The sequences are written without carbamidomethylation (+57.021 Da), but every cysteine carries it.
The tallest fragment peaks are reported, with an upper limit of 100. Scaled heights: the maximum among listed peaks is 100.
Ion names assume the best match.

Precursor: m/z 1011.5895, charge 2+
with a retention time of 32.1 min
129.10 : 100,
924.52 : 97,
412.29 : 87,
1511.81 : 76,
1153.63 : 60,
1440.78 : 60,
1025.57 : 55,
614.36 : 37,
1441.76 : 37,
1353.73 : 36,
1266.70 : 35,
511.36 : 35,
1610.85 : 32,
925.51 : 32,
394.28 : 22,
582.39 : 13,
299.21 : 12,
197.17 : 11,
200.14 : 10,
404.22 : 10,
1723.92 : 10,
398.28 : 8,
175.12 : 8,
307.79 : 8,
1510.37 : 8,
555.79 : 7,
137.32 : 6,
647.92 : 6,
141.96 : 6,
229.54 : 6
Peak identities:
* 175.12 = y1 +R
* 404.22 = y4 +TGA
* 614.36 = y6 +PI
* 924.52 = y9 +PVN
* 1025.57 = y10 +T
* 1153.63 = y11 +Q
* 1266.70 = y12 +L
* 1353.73 = y13 +S
* 1440.78 = y14 +S
* 1511.81 = y15 +A
* 299.21 = b3 +VAK
* 412.29 = b4 +L
* 511.36 = b5 +V
* 582.39 = b6 +A
* 394.28 = b4-H2O
* 200.14 = int AK
Possible sequences: {"VAKLVASSLQTPVNPITGAR": "99%"}
Theoretical neutral mass: 2021.1633 Da | Mass error: +0.6 ppm | Protein: Protein FAM161A (FAM161A, Q3B820) | Position in protein: 7-26 | Organism: Homo sapiens | Residues the ladder does not order: V1-K3, P12-N14, P15-I16, T17-A19

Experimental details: Organism: Homo sapiens. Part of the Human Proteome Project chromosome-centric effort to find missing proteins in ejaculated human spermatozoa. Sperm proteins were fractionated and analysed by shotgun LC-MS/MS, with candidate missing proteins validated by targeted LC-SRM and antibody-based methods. Conditions of this sample: material: ejaculated spermatozoa. Digest: trypsin. Fragmentation used: HCD.